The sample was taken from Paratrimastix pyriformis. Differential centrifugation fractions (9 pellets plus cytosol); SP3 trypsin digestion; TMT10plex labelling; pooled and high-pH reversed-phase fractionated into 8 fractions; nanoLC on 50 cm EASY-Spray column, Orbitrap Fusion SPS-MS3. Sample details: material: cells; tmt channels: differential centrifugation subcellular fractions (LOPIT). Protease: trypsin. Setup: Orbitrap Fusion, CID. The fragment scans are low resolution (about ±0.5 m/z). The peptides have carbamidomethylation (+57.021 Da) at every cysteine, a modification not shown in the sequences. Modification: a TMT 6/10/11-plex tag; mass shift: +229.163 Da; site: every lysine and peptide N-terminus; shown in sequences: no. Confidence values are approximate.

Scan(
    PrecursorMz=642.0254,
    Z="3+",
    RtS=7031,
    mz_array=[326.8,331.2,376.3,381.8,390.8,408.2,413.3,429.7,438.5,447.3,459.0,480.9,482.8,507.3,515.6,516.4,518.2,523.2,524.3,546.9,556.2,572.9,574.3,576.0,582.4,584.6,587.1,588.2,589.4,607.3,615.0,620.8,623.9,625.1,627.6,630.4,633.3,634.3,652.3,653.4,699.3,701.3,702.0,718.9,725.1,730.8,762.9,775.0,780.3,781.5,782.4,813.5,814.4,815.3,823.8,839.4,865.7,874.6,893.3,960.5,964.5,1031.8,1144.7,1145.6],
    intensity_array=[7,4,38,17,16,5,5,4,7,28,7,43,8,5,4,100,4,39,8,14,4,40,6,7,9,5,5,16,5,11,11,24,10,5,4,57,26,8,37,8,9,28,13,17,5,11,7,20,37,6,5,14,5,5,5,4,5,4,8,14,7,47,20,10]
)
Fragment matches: 326.8 -> y3++, 376.3 -> y1, 390.8 -> y4++, 447.3 -> y5++, 480.9 -> b6++, 482.8 -> y6++, 516.4 -> b7++, 523.2 -> y2, 524.3 -> y2 13C, 572.9 -> b8++, 652.3 -> y3, 653.4 -> y3 13C, 699.3 -> b4, 701.3 -> b10++, 775.0 -> b11++, 780.3 -> y4, 781.5 -> y4 13C, 813.5 -> b5, 814.4 -> b5 13C, 893.3 -> y5, 960.5 -> b6, 964.5 -> y6, 1031.8 -> b7, 1144.7 -> b8, 1145.6 -> b8 13C
Ranking: {"LENINFALQEM(+15.99)K": "very strong"}
Modifications: oxidation on M11; Formula: C80[13C]8H144N18[15N]2O25S; Calculated mass: 1923.0541 Da; Error: +0.1 ppm; From protein: Alpha-actinin A (PAPYR_10900, A0ABQ8U4V7); Taxon: Paratrimastix pyriformis; Measured neutral mass: 1923.054 Da; Order not shown by the fragments: L1-I4